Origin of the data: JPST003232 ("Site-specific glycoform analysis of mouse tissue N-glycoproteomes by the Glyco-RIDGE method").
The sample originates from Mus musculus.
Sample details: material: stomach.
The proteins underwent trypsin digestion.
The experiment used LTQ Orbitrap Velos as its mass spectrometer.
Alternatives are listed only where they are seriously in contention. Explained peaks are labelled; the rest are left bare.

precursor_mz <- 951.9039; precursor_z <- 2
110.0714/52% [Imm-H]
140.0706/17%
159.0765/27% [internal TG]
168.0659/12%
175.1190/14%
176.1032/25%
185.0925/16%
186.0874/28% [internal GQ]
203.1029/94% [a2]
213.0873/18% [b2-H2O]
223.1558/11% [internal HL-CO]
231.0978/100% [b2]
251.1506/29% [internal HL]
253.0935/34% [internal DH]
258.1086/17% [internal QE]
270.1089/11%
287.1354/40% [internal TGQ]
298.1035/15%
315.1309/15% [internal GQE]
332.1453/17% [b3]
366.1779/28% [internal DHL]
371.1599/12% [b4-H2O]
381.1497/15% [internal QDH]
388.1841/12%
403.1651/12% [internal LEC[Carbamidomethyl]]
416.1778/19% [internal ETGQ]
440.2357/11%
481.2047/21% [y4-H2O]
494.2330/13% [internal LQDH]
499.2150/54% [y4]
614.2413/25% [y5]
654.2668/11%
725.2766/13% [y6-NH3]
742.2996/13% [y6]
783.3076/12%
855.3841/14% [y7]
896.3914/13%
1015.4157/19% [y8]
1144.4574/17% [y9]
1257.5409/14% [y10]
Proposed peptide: TETGQELEC[Carbamidomethyl]LQDHLDD
Reliability: 99%
Runners-up: n/a
Modified residues: carbamidomethylation on C9 | Molecular formula: C76H119N21O34S | Theoretical neutral mass: 1901.7949 Da | Error: -0.9 ppm | Cleavages seen: 9 of 15 | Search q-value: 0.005 | From protein: Golgi apparatus protein 1 (Glg1, Q61543) | Measured neutral mass: 1901.793 Da | Cleavage: one end was not made by the enzyme